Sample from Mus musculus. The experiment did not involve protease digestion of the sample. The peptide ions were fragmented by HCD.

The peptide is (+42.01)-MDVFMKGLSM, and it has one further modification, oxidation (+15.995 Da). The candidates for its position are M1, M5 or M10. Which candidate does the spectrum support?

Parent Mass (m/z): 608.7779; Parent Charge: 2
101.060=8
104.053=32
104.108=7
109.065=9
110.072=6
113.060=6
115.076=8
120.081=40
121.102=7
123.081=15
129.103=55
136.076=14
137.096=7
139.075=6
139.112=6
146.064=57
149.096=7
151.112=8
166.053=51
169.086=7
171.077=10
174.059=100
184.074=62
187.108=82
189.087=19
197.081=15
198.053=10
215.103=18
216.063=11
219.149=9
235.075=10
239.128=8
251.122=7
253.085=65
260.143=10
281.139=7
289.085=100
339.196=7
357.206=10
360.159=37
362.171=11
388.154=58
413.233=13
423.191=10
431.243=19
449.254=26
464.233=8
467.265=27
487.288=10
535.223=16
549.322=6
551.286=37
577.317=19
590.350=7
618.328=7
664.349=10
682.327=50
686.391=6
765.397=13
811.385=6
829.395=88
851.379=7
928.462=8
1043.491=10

Ion evidence (y1+ at 166.053, y2+ at 253.085 and y5+ at 551.286) fits M10, not M5. Modification at M10 explains b1+ at 174.059, b2+ at 289.085 and y7+ at 829.395; modification at M1 does not. The answer is M10, corresponding to (+42.01)-MDVFMKGLSM(+15.99).

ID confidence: confident, 99%
Ions assigned: immonium M 104.053 | immonium F 120.081 | a1+ 146.064 | y1+ 166.053 | b1+ 174.059 | DV-CO internal 187.108 | y2-CH4SO+ 189.087 | DV internal 215.103 | y2-H2O+ 235.075 | y2+ 253.085 | MK internal 260.143 | b2+ 289.085 | a3+ 360.159 | DVF internal 362.171 | b3+ 388.154 | y4+ 423.191 | FMKG internal 464.233 | y5-CH4SO+ 487.288 | b4+ 535.223 | y5+ 551.286 | y6-CH4SO+ 618.328 | y6+ 682.327 | y7-CH4SO+ 765.397 | y7-H2O+ 811.385 | y7+ 829.395 | b7+ 851.379 | y8+ 928.462 | y9+ 1043.491